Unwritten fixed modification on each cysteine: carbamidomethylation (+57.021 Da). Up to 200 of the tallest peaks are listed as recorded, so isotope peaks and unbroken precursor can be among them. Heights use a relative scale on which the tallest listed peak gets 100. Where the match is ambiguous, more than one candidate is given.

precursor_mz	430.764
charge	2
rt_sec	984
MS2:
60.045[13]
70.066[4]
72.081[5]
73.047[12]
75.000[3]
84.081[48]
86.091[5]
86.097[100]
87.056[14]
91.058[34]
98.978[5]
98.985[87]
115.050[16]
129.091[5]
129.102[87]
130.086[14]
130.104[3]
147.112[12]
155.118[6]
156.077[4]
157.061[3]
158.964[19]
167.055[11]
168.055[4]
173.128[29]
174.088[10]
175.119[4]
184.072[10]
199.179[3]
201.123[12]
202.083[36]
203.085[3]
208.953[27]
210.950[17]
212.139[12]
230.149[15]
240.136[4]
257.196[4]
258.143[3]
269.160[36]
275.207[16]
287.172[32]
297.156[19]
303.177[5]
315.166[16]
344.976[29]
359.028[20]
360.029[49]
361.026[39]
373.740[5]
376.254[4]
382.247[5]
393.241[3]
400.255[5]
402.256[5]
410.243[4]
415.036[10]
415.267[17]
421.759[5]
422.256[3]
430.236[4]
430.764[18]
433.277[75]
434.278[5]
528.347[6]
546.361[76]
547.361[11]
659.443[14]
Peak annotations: y1 +K at 147.112 | y2 +K at 275.207 | y3 +T at 376.254 | y4 +G at 433.277 | y5 +L at 546.361 | y6 +L at 659.443 | y7(2+) +S at 373.740 | y8(2+) +G at 402.256 | b2 +GG at 115.050 | b3 +S at 202.083 | b4 +L at 315.166 | y1-H2O at 129.102 | y1-NH3 at 130.086 | y2-H2O at 257.196 | y4-H2O at 415.267 | y5-H2O at 528.347 | b3-H2O at 184.072 | b4-H2O at 297.156 | b5-H2O at 410.243 | a2 at 87.056 | a3 at 174.088 | a4 at 287.172 | prec-H2O(2+) at 421.759 | prec(2+) at 430.764 | internal SL-CO at 173.128 | internal SL at 201.123 | internal TK-H2O at 212.139 | internal TK at 230.149 | internal GSL-H2O at 240.136 | internal GSL at 258.143 | internal LGTK at 400.255 | imm. S at 60.045 | imm. K-NH3 at 84.081 | imm. L/I at 86.097 | y1-H2O 13C at 130.104 | b3 13C at 203.085 | y4 13C at 434.278 | y5 13C at 547.361
Plausible peptides: {"GGSLLGTKK": "99%"}
Modifications: none; Molecular formula: C37H69N11O12; Theoretical neutral mass: 859.5127 Da; Share of listed intensity explained: 63%; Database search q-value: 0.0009; Protein match: ATP-dependent 6-phosphofructokinase (DPMN_022614, A0A9D4NMT4); Location: 496-504; Protein's organism: Dreissena polymorpha; Precursor neutral mass: 859.513 Da; Residues whose order the peaks leave open: none

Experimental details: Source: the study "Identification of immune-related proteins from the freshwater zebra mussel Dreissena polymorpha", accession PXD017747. organism=Dreissena polymorpha. Cleaved with trypsin. Mass spectrometer: Q Exactive HF.